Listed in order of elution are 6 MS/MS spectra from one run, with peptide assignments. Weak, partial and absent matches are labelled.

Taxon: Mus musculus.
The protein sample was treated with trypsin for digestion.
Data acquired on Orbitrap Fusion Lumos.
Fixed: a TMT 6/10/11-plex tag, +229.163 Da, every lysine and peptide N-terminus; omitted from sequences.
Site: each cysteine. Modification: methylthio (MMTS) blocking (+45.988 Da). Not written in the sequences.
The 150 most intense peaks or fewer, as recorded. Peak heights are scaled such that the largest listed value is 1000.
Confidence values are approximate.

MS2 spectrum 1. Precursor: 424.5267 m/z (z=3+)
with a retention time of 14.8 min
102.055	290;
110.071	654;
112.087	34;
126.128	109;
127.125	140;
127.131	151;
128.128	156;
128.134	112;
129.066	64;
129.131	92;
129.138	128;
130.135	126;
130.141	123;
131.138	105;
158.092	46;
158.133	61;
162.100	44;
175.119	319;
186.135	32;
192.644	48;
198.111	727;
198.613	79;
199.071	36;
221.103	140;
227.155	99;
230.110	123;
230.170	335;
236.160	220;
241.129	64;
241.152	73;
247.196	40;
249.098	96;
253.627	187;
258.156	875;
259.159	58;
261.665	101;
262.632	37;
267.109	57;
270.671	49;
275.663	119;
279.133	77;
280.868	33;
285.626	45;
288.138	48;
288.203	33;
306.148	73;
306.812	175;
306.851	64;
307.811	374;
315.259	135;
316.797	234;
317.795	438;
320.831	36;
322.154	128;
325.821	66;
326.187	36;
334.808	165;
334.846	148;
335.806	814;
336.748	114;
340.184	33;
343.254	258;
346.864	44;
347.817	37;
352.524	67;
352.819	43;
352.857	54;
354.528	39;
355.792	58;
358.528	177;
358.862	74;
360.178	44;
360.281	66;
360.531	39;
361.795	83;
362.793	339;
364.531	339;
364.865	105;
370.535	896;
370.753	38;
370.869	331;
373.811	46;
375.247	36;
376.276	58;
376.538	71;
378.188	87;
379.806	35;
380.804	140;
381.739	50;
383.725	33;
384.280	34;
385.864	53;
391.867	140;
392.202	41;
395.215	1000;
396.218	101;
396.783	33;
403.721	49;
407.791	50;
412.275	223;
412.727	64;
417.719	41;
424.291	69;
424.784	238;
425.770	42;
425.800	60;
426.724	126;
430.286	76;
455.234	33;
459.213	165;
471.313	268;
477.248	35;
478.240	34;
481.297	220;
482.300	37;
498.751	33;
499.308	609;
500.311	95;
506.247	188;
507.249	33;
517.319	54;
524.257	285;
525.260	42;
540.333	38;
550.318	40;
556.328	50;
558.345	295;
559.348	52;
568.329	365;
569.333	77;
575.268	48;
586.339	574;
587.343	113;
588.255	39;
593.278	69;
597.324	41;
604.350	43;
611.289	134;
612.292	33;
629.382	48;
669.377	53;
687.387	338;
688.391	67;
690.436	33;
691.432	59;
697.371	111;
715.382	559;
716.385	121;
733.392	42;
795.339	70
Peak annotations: 395.215: y3-CH4SO | 258.156: y2-CH4SO | 198.111: y3-CH4SO^2 | 110.071: immonium H | 499.308: b3-H2O | 586.339: b4-H3PO4 | 715.382: b5-H3PO4 | 230.170: whole tag | 175.119: y1 | 102.055: immonium E | 524.257: y4-CH4SO | 343.254: b1 | 412.275: b2-H2O | 459.213: y3 | 128.128: tag reporter | 127.131: tag reporter | 127.125: tag reporter | 391.867: precursor-H3PO4^3 | 315.259: a1 | 129.138: tag reporter | 322.154: y2 | 130.135: tag reporter | 426.724: b6-H3PO4^2 | 130.141: tag reporter | 230.110: y3^2 | 716.385: b5-H3PO4 isotope | 587.343: b4-H3PO4 isotope | 128.134: tag reporter | 126.128: tag reporter | 131.138: tag reporter | 396.218: y3-CH4SO isotope | 500.311: b3-H2O isotope | 129.131: tag reporter | 198.613: y3-CH4SO^2 isotope | 430.286: b2 | 259.159: y2-CH4SO isotope | 517.319: b3 | 158.092: y1-NH3 | 285.626: y4-H2O^2 | 525.260: y4-CH4SO isotope | 392.202: precursor-H3PO4^3 isotope | 588.255: y4 | 112.087: immonium R-NH3
Candidate: ISSS(+79.97)EHM(+15.99)R (0.80) / ISS(+79.97)SEHM(+15.99)R (0.15)

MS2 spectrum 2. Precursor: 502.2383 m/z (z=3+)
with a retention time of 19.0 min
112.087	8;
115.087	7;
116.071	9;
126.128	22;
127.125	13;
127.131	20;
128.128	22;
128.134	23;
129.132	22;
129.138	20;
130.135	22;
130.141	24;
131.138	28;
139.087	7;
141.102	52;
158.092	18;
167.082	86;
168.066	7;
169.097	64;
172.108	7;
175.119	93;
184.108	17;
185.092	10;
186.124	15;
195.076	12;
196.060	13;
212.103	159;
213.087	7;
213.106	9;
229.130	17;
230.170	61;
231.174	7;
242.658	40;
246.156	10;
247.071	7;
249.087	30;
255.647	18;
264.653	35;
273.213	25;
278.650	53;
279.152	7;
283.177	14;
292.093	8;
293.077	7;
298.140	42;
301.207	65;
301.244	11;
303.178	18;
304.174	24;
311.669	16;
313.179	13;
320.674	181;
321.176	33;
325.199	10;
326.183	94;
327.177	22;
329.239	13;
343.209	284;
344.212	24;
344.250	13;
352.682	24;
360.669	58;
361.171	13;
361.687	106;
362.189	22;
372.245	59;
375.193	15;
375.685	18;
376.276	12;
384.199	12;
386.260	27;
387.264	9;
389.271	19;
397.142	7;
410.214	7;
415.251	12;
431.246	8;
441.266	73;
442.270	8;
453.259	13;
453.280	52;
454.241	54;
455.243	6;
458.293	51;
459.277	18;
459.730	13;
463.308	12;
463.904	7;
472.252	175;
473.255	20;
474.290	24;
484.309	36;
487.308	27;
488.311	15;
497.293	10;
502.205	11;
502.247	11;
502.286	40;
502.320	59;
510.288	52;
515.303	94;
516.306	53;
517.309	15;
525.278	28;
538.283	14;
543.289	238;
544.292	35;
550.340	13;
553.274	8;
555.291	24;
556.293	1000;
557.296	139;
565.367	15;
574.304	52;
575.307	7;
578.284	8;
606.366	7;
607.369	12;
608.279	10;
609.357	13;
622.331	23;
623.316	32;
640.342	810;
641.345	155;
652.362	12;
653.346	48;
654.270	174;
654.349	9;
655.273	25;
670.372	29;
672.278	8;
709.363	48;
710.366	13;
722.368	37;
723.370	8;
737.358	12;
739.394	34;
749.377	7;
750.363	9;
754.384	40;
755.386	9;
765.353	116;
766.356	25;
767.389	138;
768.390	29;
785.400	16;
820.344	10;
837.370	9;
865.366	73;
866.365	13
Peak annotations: 556.293: b4-H3PO4 | 640.342: y6 | 343.209: y3 | 543.289: y5 | 320.674: y6^2 | 472.252: y4 | 654.270: b4 | 212.103: internal-PN | 641.345: y6 isotope | 557.296: b4-H3PO4 isotope | 767.389: b6-H3PO4 | 326.183: y3-NH3 | 175.119: y1 | 441.266: b3-H3PO4 | 865.366: b6 | 301.207: b1 | 169.097: internal-PA | 230.170: whole tag | 372.245: b2 | 454.241: y4-H2O | 141.102: internal-PA-CO | 653.346: b5-H3PO4 | 298.140: internal-PAE | 754.384: y7 | 544.292: y5 isotope | 321.176: y6^2 isotope | 623.316: y6-NH3 | 768.390: b6-H3PO4 isotope | 131.138: tag reporter | 525.278: y5-H2O | 655.273: b4 isotope | 273.213: a1 | 130.141: tag reporter | 344.212: y3 isotope | 622.331: y6-H2O | 128.134: tag reporter | 130.135: tag reporter | 129.132: tag reporter | 128.128: tag reporter | 126.128: tag reporter | 127.131: tag reporter | 473.255: y4 isotope | 129.138: tag reporter | 158.092: y1-NH3 | 184.108: internal-PN-CO | 229.130: y2-NH3 | 311.669: y6-H2O^2 | 866.365: b6 isotope | 127.125: tag reporter | 344.250: a2 | 737.358: y7-NH3 | 246.156: y2 | 325.199: y3-H2O | 185.092: internal-DP-CO | 654.349: b5-H3PO4 isotope | 213.106: internal-PN isotope | 755.386: y7 isotope | 837.370: a6 | 442.270: b3-H3PO4 isotope | 112.087: immonium R-NH3 | 172.108: y3^2 | 231.174: whole tag isotope | 213.087: internal-DP | 455.243: y4-H2O isotope
Candidate: AAS(+79.97)DPNPAEPAR (0.99)
Mods: phosphorylation on S3
Chemical formula: C57[13C]4H99N17[15N]O24P
Bond coverage: 10 of 11
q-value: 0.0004

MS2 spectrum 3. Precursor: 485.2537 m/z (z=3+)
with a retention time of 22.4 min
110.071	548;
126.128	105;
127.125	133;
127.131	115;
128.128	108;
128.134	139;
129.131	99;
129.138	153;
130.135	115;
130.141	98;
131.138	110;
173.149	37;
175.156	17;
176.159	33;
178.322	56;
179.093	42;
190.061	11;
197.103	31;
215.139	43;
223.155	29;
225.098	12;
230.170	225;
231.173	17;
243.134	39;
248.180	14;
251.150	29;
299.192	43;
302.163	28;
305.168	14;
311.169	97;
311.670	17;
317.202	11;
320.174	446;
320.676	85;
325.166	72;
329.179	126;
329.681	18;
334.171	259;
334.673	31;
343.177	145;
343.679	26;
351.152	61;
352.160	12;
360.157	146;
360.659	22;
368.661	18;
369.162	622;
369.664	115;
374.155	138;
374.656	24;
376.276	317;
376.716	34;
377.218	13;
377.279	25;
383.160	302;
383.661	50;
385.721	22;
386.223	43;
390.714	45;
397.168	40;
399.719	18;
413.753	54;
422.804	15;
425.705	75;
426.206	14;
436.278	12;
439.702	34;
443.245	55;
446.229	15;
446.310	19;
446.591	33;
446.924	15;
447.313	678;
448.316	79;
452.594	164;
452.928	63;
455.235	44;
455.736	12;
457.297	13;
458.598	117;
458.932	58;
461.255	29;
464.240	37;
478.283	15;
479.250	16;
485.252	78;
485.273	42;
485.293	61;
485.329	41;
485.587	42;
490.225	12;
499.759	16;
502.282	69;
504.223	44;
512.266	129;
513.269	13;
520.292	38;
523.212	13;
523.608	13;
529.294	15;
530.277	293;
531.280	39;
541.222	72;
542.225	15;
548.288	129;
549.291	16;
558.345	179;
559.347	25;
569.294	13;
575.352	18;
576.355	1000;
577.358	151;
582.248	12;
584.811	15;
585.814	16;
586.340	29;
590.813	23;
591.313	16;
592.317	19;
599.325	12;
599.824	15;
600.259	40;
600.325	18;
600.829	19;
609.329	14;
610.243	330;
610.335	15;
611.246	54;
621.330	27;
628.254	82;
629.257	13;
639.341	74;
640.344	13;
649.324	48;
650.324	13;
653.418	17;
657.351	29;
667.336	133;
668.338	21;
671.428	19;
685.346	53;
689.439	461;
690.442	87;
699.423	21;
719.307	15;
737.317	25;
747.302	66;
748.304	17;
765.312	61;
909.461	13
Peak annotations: 576.355: y3 | 447.313: y2 | 110.071: immonium H | 689.439: y4 | 610.243: b4-H2O | 376.276: y1 | 383.160: b5^2 | 530.277: b4-H3PO4 | 334.171: b5-H3PO4^2 | 230.170: whole tag | 558.345: y3-H2O | 452.594: precursor-H3PO4^3 | 129.138: tag reporter | 577.358: y3 isotope | 128.134: tag reporter | 374.155: b5-H2O^2 | 127.125: tag reporter | 667.336: b5-H3PO4 | 127.131: tag reporter | 130.135: tag reporter | 131.138: tag reporter | 128.128: tag reporter | 126.128: tag reporter | 129.131: tag reporter | 130.141: tag reporter | 690.442: y4 isotope | 628.254: b4 | 448.316: y2 isotope | 485.252: precursor^3 | 541.222: b3 | 747.302: b5-H2O | 452.928: precursor-H3PO4^3 isotope | 765.312: b5 | 443.245: b3-H3PO4 | 413.753: y5^2 | 611.246: b4-H2O isotope | 383.661: b5^2 isotope | 390.714: b6-H3PO4^2 | 504.223: b7^2 | 455.235: b7-H3PO4^2 | 386.223: b2-H3PO4 | 215.139: internal-LE-CO | 600.259: a4 | 397.168: b1 | 243.134: internal-LE | 531.280: b4-H3PO4 isotope | 520.292: y8-H2O^2 | 439.702: b6^2 | 334.673: b5-H3PO4^2 isotope | 197.103: internal-SH-CO | 223.155: internal-HL-CO | 251.150: internal-HL | 737.317: a5 | 377.279: y1 isotope | 559.347: y3-H2O isotope | 374.656: b5-H2O^2 isotope | 668.338: b5-H3PO4 isotope | 671.428: y4-H2O | 748.304: b5-H2O isotope | 231.173: whole tag isotope | 479.250: precursor-H2O^3 | 529.294: y8^2 | 542.225: b3 isotope | 909.461: b7-H3PO4 | 523.212: b3-H2O | 629.257: b4 isotope | 455.736: b7-H3PO4^2 isotope | 225.098: internal-SH
Candidate: S(+79.97)SGSHLEAK (0.98)
Mods: phosphorylation on S1
Chemical formula: C53[13C]8H103N14[15N]2O22P
Bond coverage: 7 of 8
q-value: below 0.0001

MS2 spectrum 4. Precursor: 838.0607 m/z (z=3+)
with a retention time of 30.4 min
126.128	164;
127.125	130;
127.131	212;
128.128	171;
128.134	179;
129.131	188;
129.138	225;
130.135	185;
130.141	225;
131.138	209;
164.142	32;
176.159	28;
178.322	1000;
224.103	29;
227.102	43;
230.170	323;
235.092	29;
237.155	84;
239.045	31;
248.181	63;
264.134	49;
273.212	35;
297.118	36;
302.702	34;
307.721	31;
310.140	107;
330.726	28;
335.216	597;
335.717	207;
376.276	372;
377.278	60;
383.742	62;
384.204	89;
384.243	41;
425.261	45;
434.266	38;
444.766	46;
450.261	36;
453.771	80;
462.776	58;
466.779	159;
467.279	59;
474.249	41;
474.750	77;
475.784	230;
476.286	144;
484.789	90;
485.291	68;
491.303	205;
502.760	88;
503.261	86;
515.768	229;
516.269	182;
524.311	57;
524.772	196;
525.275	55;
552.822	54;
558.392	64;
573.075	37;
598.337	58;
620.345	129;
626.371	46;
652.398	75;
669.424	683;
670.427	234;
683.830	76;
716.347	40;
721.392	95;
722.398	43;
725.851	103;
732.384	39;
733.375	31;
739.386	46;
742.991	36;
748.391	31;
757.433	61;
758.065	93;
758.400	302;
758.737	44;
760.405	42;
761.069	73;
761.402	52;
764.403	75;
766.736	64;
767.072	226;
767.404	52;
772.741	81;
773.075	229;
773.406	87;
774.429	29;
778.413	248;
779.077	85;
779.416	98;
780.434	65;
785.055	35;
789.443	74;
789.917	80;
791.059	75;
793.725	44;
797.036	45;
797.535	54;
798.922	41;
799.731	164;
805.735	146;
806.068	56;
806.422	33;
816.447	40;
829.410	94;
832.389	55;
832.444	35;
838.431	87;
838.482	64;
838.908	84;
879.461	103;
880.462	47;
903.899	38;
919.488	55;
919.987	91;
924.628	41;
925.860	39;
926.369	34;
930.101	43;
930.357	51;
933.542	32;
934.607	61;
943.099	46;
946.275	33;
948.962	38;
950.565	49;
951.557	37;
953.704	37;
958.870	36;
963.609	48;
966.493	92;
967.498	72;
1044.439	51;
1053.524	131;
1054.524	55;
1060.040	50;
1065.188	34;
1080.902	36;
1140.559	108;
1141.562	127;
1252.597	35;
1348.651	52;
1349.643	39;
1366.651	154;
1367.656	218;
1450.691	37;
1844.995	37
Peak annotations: 669.424: b4-H3PO4 | 335.216: b4-H3PO4^2 | 376.276: y1 | 230.170: whole tag | 778.413: y5 | 670.427: b4-H3PO4 isotope | 129.138: tag reporter | 130.141: tag reporter | 1367.656: y11 isotope | 127.131: tag reporter | 131.138: tag reporter | 335.717: b4-H3PO4^2 isotope | 491.303: y2 | 524.772: b7-H3PO4^2 | 129.131: tag reporter | 130.135: tag reporter | 128.134: tag reporter | 128.128: tag reporter | 126.128: tag reporter | 1366.651: y11 | 1053.524: y8 | 127.125: tag reporter | 620.345: y3 | 1141.562: y9 isotope | 1140.559: y9 | 879.461: y6 | 779.416: y5 isotope | 721.392: y4 | 966.493: y7 | 384.204: b4^2 | 237.155: b2^2 | 683.830: y11^2 | 967.498: y7 isotope | 558.392: a3 | 383.742: b5-H3PO4^2 | 377.278: y1 isotope | 525.275: b7-H3PO4^2 isotope | 1054.524: y8 isotope | 832.389: precursor-NH3^3 | 1348.651: y11-H2O | 880.462: y6 isotope | 722.398: y4 isotope | 760.405: y5-H2O | 474.249: b6-H2O^2 | 384.243: b5-H3PO4^2 isotope | 1349.643: y11-H2O isotope | 434.266: b6-H3PO4^2
Candidate: SRLT(+79.97)PTT(+79.97)PESSSTGTEDK (0.65) / SRLT(+79.97)PT(+79.97)TPESSSTGTEDK (0.25)

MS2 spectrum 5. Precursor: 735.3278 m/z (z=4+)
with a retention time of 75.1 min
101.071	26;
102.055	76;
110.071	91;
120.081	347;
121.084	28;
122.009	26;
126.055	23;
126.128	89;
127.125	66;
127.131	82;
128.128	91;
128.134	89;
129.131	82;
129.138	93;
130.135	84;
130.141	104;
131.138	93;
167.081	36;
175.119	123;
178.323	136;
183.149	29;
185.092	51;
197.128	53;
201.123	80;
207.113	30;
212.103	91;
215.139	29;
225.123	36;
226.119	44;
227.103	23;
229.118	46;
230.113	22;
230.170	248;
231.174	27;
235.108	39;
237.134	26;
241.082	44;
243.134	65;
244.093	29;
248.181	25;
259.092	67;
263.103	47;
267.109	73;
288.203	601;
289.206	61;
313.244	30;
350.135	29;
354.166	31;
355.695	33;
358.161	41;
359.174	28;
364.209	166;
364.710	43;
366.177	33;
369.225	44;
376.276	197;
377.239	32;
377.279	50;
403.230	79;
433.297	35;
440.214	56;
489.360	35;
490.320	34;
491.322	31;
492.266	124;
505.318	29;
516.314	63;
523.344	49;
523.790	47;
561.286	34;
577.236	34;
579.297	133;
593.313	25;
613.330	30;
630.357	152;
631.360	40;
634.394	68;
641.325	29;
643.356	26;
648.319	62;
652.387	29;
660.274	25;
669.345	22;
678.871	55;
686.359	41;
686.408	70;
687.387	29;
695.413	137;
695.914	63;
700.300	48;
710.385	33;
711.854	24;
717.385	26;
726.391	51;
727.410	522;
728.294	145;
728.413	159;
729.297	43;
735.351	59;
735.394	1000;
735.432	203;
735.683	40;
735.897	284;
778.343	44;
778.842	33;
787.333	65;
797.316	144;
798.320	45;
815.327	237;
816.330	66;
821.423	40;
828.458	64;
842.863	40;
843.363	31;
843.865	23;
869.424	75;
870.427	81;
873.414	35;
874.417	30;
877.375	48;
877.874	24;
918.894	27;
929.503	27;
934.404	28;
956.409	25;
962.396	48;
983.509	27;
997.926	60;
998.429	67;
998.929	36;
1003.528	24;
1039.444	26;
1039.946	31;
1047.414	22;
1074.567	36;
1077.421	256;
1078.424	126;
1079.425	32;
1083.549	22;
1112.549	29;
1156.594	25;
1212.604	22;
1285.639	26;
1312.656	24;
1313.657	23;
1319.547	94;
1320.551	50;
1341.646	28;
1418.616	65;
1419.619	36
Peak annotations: 288.203: y2 | 727.410: y6 | 120.081: immonium F | 1077.421: b7 | 230.170: whole tag | 815.327: b5 | 364.209: y6^2 | 728.413: y6 isotope | 630.357: y5 | 728.294: b4 | 797.316: b5-H2O | 579.297: b3 | 1078.424: b7 isotope | 492.266: b2 | 175.119: y1 | 130.141: tag reporter | 1319.547: b9 | 131.138: tag reporter | 129.138: tag reporter | 128.128: tag reporter | 110.071: immonium H | 212.103: internal-PN | 126.128: tag reporter | 128.134: tag reporter | 130.135: tag reporter | 129.131: tag reporter | 127.131: tag reporter | 201.123: internal-DL-CO | 403.230: y3 | 102.055: immonium E | 267.109: internal-HE | 816.330: b5 isotope | 127.125: tag reporter | 787.333: y20^3 | 1418.616: b10 | 243.134: internal-LE | 828.458: y7 | 516.314: y4 | 289.206: y2 isotope | 440.214: internal-PNID | 1320.551: b9 isotope | 962.396: b6 | 877.375: b13-H3PO4^2 | 700.300: a4 | 263.103: internal-FD | 229.118: internal-DL | 798.320: b5-H2O isotope | 778.343: b11^2 | 729.297: b4 isotope | 364.710: y6^2 isotope | 358.161: internal-DLE | 631.360: y5 isotope | 842.863: b12^2 | 235.108: internal-SF | 1419.619: b10 isotope | 225.123: internal-LE-H2O | 561.286: b3-H2O | 366.177: internal-EVH | 710.385: y6-NH3 | 778.842: b11^2 isotope | 355.695: y6-NH3^2 | 1079.425: b7 2nd isotope | 377.239: b1 | 843.363: b12^2 isotope | 207.113: internal-SF-CO | 613.330: y5-NH3 | 350.135: internal-SFD | 215.139: internal-LE-CO | 934.404: a6 | 121.084: immonium F isotope | 231.174: whole tag isotope | 929.503: y8 | 237.134: internal-VH | 1285.639: y12-H3PO4 | 1156.594: y11-H3PO4 | 956.409: b15-H3PO4^2 | 877.874: b13-H3PO4^2 isotope | 711.854: y13-H3PO4^2 | 843.865: b12^2 2nd isotope
Candidate: FDSCSFDLEVHES(+79.97)TGTTPNIDIR (0.75) / FDSCSFDLEVHEST(+79.97)GTTPNIDIR (0.20)

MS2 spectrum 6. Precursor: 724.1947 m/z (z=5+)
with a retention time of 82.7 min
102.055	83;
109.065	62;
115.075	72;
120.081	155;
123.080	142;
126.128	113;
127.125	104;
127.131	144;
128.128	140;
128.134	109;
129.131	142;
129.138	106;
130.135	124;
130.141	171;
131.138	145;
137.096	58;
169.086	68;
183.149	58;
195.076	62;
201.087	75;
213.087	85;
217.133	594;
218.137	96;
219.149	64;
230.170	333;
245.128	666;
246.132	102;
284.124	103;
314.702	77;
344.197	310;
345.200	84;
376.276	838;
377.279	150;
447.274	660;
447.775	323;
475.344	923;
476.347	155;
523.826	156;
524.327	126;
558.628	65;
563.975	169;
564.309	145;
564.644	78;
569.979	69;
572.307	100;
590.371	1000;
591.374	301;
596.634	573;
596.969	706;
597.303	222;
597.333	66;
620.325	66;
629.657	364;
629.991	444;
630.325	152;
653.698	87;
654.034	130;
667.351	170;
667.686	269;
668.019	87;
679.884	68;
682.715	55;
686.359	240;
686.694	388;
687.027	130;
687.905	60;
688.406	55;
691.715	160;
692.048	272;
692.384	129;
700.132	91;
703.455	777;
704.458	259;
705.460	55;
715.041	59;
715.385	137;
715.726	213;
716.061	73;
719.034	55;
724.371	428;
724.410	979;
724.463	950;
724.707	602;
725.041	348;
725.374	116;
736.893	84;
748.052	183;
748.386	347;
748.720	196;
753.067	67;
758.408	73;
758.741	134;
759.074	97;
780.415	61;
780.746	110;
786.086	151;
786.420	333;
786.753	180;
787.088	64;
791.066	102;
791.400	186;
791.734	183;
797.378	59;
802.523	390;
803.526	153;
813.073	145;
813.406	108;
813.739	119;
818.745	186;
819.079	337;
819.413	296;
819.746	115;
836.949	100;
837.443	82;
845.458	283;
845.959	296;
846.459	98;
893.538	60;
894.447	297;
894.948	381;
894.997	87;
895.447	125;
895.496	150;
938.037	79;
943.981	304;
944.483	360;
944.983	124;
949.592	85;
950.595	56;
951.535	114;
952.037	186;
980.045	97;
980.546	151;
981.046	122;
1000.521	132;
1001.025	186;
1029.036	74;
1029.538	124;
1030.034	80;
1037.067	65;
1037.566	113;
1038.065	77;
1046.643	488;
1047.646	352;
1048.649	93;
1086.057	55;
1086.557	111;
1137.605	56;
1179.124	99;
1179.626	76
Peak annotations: 590.371: y3 | 475.344: y2 | 376.276: y1 | 703.455: y4 | 596.969: b13^3 isotope | 245.128: internal-PF | 447.274: b6-H3PO4^2 | 217.133: internal-PF-CO | 596.634: b13^3 | 1046.643: y7 | 629.991: b14^3 isotope | 802.523: y5 | 686.694: b16^3 isotope | 894.948: b13^2 isotope | 629.657: b14^3 | 944.483: b14^2 isotope | 1047.646: y7 isotope | 748.386: b18^3 isotope | 230.170: whole tag | 447.775: b6-H3PO4^2 isotope | 344.197: internal-VPF | 943.981: b14^2 | 591.374: y3 isotope | 894.447: b13^2 | 845.959: b13-H3PO4^2 isotope | 845.458: b13-H3PO4^2 | 667.686: b15^3 isotope | 704.458: y4 isotope | 686.359: b16^3 | 597.303: b13^3 2nd isotope | 748.720: b18^3 2nd isotope | 952.037: b15-H3PO4^2 isotope | 791.400: b19^3 isotope | 1001.025: b15^2 isotope | 748.052: b18^3 | 791.734: b19^3 2nd isotope | 130.141: tag reporter | 667.351: b15^3 | 523.826: y7^2 | 476.347: y2 isotope | 120.081: immonium F | 803.526: y5 isotope | 630.325: b14^3 2nd isotope | 980.546: b16-H3PO4^2 isotope | 377.279: y1 isotope | 895.496: b14-H3PO4^2 isotope | 131.138: tag reporter | 127.131: tag reporter | 129.131: tag reporter | 128.128: tag reporter | 1000.521: b15^2 | 687.027: b16^3 2nd isotope | 524.327: y7^2 isotope | 895.447: b13^2 2nd isotope | 944.983: b14^2 2nd isotope | 1029.538: b16^2 isotope | 130.135: tag reporter | 981.046: b16-H3PO4^2 2nd isotope | 951.535: b15-H3PO4^2 | 126.128: tag reporter | 1037.566: y17^2 | 1086.557: b17^2 isotope | 128.134: tag reporter | 129.138: tag reporter | 127.125: tag reporter | 246.132: internal-PF isotope | 791.066: b19^3 | 572.307: internal-PFVLD | 846.459: b13-H3PO4^2 2nd isotope | 980.045: b16-H3PO4^2 | 218.137: internal-PF-CO isotope | 1048.649: y7 2nd isotope | 668.019: b15^3 2nd isotope | 894.997: b14-H3PO4^2 | 949.592: y6 | 345.200: internal-VPF isotope | 736.893: b10^2 | 102.055: immonium E | 1030.034: b16^2 2nd isotope | 1038.065: y17^2 isotope | 314.702: b3^2 | 201.087: internal-AE | 1029.036: b16^2 | 1037.067: b17-H3PO4^2 | 893.538: b6-H3PO4 | 687.905: b10-H3PO4^2 | 950.595: y6 isotope | 1086.057: b17^2 | 688.406: b10-H3PO4^2 isotope | 705.460: y4 2nd isotope
Candidate: IERPVS(+79.97)PLRDAEDVLGNAETVPFVLDVK (0.99)
Mods: phosphorylation on S6
Chemical formula: C153[13C]8H265N38[15N]2O51P
Bond coverage: 17 of 27
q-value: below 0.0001